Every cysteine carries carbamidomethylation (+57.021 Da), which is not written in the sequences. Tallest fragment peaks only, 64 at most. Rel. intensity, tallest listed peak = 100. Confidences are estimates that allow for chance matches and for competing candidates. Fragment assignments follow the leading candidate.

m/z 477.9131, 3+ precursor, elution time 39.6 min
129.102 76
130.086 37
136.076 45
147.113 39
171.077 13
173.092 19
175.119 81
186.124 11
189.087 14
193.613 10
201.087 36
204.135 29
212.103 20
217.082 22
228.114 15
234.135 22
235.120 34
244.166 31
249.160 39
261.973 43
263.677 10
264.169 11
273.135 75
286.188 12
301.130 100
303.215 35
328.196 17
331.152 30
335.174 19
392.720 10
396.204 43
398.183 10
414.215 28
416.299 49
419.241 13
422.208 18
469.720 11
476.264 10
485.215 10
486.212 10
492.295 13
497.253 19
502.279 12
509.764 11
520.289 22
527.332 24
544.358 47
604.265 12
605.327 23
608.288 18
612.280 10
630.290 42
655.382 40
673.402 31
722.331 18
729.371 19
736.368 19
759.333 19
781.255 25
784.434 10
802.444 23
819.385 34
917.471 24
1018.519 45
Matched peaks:
- 175.119: y1
- 303.215: y2
- 416.299: y3
- 544.358: y4
- 673.402: y5
- 802.444: y6
- 917.471: y7
- 1018.519: y8
- 509.764: y8 2+
- 301.130: b2
- 414.215: b3
- 630.290: b5
- 759.333: b6
- 286.188: y2-NH3
- 527.332: y4-NH3
- 264.169: y4-NH3 2+
- 328.196: y5-H2O 2+
- 784.434: y6-H2O
- 392.720: y6-H2O 2+
- 396.204: b3-H2O
- 497.253: b4-H2O
- 612.280: b5-H2O
- 273.135: a2
- 189.087: internal TD-CO
- 217.082: internal TD
- 136.076: imm(Y)
Top hit: HYITDEEQLKR (99%)
Elemental formula: C62H98N18O21
Theoretical neutral mass: 1430.7154 Da
Precursor error: +1.4 ppm
Bonds covered: 9 of 10
From protein: Galactokinase (galK, Q8RHD0)
Residues: 261-271
Organism: Fusobacterium nucleatum
Neutral mass: 1430.717 Da

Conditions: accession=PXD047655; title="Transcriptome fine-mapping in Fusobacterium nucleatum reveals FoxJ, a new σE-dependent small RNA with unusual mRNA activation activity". Sample: Fusobacterium nucleatum subsp. nucleatum ATCC 23726. The sample: strain: ATCC 23726; material: cells; genome: NZ_CP028109.1. The proteins had been digested by trypsin. Fragmentation was carried out by HCD, with Orbitrap Fusion as the instrument.